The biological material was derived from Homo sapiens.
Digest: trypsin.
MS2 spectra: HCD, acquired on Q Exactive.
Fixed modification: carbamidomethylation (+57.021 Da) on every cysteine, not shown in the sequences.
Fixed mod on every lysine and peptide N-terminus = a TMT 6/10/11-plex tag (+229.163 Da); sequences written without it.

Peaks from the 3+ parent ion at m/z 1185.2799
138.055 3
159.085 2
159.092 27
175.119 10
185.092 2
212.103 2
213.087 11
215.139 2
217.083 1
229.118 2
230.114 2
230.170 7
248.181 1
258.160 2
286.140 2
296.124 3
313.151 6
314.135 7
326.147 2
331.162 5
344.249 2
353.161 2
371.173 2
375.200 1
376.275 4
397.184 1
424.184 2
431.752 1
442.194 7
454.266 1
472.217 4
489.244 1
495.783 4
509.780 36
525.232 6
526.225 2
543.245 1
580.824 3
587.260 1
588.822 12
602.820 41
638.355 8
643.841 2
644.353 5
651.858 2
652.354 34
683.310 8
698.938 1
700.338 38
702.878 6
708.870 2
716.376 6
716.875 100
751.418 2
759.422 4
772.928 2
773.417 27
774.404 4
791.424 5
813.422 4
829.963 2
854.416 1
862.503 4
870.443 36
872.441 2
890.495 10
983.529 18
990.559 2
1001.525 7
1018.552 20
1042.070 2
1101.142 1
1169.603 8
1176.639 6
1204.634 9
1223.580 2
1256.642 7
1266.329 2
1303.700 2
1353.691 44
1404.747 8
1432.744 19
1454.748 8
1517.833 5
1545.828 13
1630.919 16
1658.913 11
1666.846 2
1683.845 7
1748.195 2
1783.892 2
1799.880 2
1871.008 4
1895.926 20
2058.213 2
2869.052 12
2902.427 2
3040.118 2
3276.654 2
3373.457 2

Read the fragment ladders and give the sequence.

The precursor, m/z 1185.2799 with charge state 3+, has neutral mass 3552.818 Da.

y series, read from the C-terminus, starting from water plus a proton (19.018):
y1 175.119: +156.101 = R
y3 375.200: +200.081 = tentatively A + E, order unknown
y4 489.244: +114.044 = N
y6 700.338: +211.094 = tentatively N + P, order unknown
y7 813.422: +113.084 = L/I
y8 870.443: +57.021 = G
y9 983.529: +113.086 = L/I
y10 1169.603: +186.074 = W
y11 1256.642: +87.039 = S
y12 1353.691: +97.049 = P
y13 1454.748: +101.057 = T
y15 1683.845: +229.097 = tentatively Q + T, order unknown
y17 1895.926: +212.081 = tentatively D + P, order unknown
Subtract the last y ion from the whole peptide (MH+): 1657.90 = an unread stretch

b ladder, read from the N-terminal end, beginning with a proton (1.007):
b(n) 644.353: +643.346 = an unread stretch
b(n) 791.424: +147.071 = F
b(n) 890.495: +99.071 = V
b(n) 1018.552: +128.057 = Q
b(n) 1204.634: +186.082 = W
b(n) 1303.700: +99.066 = V
b(n) 1432.744: +129.044 = E
b(n) 1545.828: +113.084 = L/I
b(n) 1658.913: +113.085 = L/I

These singly charged ions give only part of the sequence: <gap 643.346>FVQWVELL<gap 212.081><gap 229.097>TPSWLGL<gap 211.094>N<gap 200.081>R. Any L could be I.

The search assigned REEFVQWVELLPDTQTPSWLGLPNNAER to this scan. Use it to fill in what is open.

- (+229.16)-REE: calculated 643.349, observed 643.346
- PD: calculated 212.080, observed 212.081
- TQ: calculated 229.106, observed 229.097
- PN: calculated 211.096, observed 211.094
- AE: calculated 200.080, observed 200.081
Peptide mass: 3552.820 Da (calculated).

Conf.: very high, 99%
Identified fragments:
| m/z | ion |
|---|---|
| 159.092 | imm W |
| 175.119 | y1 |
| 185.092 | int(PS) |
| 212.103 | int(PN) |
| 213.087 | int(PD) |
| 217.083 | int(DT) |
| 229.118 | int(VE) |
| 230.114 | int(TQ) |
| 230.170 | whole tag |
| 258.160 | b2++ |
| 286.140 | int(TPS) |
| 296.124 | int(PDT-H2O) |
| 313.151 | int(TQT-H2O) |
| 314.135 | int(PDT) |
| 326.147 | int(PNN) |
| 331.162 | int(TQT) |
| 353.161 | int(PSW-H2O) |
| 371.173 | int(PSW) |
| 375.200 | y3 |
| 397.184 | int(PNNA) |
| 442.194 | int(PDTQ) |
| 472.217 | y4-NH3 |
| 489.244 | y4 |
| 509.780 | b6++ |
| 526.225 | int(PNNAE) |
| 543.245 | int(PDTQT) |
| 602.820 | b7++ |
| 643.841 | b8-NH3++ |
| 644.353 | b3 |
| 652.354 | b8++ |
| 683.310 | y6-NH3 |
| 700.338 | y6 |
| 716.875 | b9++ |
| 773.417 | b10++ |
| 774.404 | b4-NH3 |
| 791.424 | b4 |
| 813.422 | y7 |
| 829.963 | b11++ |
| 862.503 | a5 |
| 870.443 | y8 |
| 890.495 | b5 |
| 983.529 | y9 |
| 990.559 | a6 |
| 1001.525 | b6-NH3 |
| 1018.552 | b6 |
| 1169.603 | y10 |
| 1176.639 | a7 |
| 1204.634 | b7 |
| 1256.642 | y11 |
| 1303.700 | b8 |
| 1353.691 | y12 |
| 1404.747 | a9 |
| 1432.744 | b9 |
| 1454.748 | y13 |
| 1517.833 | a10 |
| 1545.828 | b10 |
| 1630.919 | a11 |
| 1658.913 | b11 |
| 1683.845 | y15 |
| 1895.926 | y17 |